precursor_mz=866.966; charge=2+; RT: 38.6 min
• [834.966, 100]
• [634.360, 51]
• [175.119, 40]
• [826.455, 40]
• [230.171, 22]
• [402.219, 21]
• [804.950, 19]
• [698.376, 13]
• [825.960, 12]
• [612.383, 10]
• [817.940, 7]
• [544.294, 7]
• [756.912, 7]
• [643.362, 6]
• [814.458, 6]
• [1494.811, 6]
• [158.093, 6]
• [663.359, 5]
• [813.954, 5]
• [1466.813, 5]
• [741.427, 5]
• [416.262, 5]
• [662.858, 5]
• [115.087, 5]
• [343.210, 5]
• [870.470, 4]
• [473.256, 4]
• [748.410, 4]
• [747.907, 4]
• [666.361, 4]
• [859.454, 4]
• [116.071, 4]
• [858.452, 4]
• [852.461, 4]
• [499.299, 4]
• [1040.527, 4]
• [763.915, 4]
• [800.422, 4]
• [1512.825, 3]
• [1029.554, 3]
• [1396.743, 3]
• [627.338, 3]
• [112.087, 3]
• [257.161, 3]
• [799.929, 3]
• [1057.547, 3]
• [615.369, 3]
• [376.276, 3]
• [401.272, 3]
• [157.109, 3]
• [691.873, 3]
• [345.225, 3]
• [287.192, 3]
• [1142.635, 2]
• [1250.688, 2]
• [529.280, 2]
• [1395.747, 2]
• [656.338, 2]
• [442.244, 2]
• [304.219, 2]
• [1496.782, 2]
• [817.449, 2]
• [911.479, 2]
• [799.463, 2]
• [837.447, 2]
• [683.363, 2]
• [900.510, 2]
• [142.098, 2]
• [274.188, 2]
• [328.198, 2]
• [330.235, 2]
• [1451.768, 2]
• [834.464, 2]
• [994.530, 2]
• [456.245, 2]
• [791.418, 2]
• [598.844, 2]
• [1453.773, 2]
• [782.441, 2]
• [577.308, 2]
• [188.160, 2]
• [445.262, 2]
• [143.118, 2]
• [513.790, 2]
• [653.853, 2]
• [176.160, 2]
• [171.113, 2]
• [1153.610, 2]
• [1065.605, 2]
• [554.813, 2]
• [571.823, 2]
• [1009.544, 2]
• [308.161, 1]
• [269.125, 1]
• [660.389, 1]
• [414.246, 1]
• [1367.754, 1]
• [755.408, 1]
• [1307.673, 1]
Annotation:
175.119: y1 +R
274.188: y2 +V
345.225: y3 +A
416.262: y4 +A
666.361: y12++
287.192: b1 +[TMT6plex]-G
402.219: b2 +D
473.256: b3 +A
544.294: b4 +A
643.362: b5 +V
799.463: b6 +R
1057.547: b8 +EE
529.280: b8++
157.109: y1-H2O
158.093: y1-NH3
257.161: y2-NH3
328.198: y3-NH3
499.299: y5-CH4SO
612.383: y6-CH4SO
741.427: y7-CH4SO
870.470: y8-CH4SO
634.360: y12-CH4SO++
782.441: b6-NH3
911.479: b7-NH3
456.245: b7-NH3++
1040.527: b8-NH3
1153.610: b9-NH3
577.308: b9-NH3++
1395.747: b12-CH4SO
1494.811: b13-CH4SO
445.262: a3
615.369: a5
1029.554: a8
834.966: precursor-CH4SO++
858.452: precursor-NH3++
112.087: imm(R-NH3)
230.171: whole tag
1396.743: b12-CH4SO isotope
Possible identities:
  [TMT6plex]-GDAAVREELM[Oxidation]AAVR - 99%
Modifications: a TMT 6/10/11-plex tag on the N-terminus and oxidation on M10
Intensity explained: 59%
Bond coverage: 11 of 13
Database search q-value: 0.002
Taxon: Mus musculus
Observed mass: 1731.917 Da
Order taken from the database: L9-M10

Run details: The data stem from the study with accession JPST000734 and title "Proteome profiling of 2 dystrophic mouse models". This one is from Mus musculus. Sample details: strain: C57BL/6 background; material: tibialis anterior muscle; health: mixed: healthy and Duchenne muscular dystrophy models; time: 16 weeks of age; multiplexed genotypes: wild type, mdx, mdx52 (3 mice each); fraction: IEF fraction 54. Proteolytic enzyme: trypsin. Instrument: Q Exactive; fragmentation: HCD.